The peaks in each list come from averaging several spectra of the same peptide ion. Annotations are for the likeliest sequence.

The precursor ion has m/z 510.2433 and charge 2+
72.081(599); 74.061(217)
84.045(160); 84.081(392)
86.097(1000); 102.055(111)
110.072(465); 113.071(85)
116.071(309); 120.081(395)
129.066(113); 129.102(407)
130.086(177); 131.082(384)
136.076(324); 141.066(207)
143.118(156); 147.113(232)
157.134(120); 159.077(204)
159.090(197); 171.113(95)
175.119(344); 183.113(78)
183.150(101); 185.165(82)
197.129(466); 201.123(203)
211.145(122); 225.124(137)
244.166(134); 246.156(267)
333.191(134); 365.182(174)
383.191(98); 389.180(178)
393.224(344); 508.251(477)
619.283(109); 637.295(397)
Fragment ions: 175.12 = y1, 246.16 = y2, 393.22 = y3, 508.25 = y4, 637.30 = y5, 225.12 = b2, 383.19 = b4, 619.28 = y5-H2O, 389.18 = y7-H2O 2+, 365.18 = b4-H2O, 84.05 = a1, 197.13 = a2, 131.08 = internal GT-CO, 141.07 = internal GT-H2O, 143.12 = internal IG-CO, 159.08 = internal GT, 171.11 = internal IG, 74.06 = Imm-T, 86.10 = Imm-L/I, 102.06 = Imm-E, 120.08 = Imm-F
Likeliest peptide: Q[Gln->pyro-Glu]IGTEDFAR [0.99]
Modifications: cyclisation to pyroglutamate on Q1
Chemical formula: C44H66N12O16
Theoretical neutral mass: 1018.4720 Da
Explained intensity: 58%
Protein: tRNA sulfurtransferase (thiI, P77718)
Position in protein: 330-338
Protein's organism: Escherichia coli
Order taken from the database: Q1-I2, G3-T4

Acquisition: Taxonomy: Escherichia coli. Note that fragmentation was by HCD.